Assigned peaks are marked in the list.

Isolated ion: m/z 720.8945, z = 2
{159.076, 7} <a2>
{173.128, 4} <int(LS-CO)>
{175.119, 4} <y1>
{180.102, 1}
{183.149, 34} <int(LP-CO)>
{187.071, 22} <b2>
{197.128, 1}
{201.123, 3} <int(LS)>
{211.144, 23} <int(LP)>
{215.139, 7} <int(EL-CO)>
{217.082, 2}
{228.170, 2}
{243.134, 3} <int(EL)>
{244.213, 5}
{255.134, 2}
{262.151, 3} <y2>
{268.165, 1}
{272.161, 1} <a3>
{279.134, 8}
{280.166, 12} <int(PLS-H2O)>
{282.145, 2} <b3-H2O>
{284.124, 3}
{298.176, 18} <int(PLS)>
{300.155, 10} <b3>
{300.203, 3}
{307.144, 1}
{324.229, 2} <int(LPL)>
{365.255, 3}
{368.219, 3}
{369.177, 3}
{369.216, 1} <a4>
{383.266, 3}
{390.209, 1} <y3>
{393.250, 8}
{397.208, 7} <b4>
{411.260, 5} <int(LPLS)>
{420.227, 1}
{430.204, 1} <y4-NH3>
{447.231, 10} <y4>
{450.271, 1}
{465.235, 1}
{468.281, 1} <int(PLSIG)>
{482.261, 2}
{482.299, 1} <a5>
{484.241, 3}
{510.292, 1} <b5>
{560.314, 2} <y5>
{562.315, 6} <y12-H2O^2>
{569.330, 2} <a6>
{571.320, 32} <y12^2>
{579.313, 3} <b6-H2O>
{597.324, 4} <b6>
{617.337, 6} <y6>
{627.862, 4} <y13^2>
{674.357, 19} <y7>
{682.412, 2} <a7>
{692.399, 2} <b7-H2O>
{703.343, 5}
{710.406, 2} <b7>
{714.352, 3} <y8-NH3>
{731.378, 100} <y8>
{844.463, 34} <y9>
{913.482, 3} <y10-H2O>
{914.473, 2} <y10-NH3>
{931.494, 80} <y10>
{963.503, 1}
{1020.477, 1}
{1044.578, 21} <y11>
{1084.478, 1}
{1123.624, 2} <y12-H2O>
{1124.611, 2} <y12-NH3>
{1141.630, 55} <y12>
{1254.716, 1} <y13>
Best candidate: GELPLSIGGGIGQSR, very strong, 99%
Cleavages seen: 13 of 14
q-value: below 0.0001
Protein match: Aspartate--ammonia ligase, putative (EHI_148470, C4LT17)
Measured neutral mass: 1439.774 Da

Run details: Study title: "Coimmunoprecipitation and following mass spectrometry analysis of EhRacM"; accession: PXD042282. The sample analysed here came from Entamoeba histolytica HM-1:IMSS. The study asks which proteins bind the Rho small GTPase EhRacM, a negative regulator of macropinocytosis in Entamoeba histolytica. HA-tagged EhRacM and an empty HA vector (mock) were expressed in trophozoites, crosslinked, and immunoprecipitated with anti-HA. Three independent co-IP pairs were analysed by shotgun proteomics. Sample details: strain: HM-1:IMSS; material: trophozoites; genotype: HA-EhRacM overexpression; treatment: DSP crosslinking; medium: BIS medium; extract: anti-HA co-immunoprecipitation eluate. Proteins were cut into peptides with trypsin. MS/MS acquired on Orbitrap Fusion Lumos.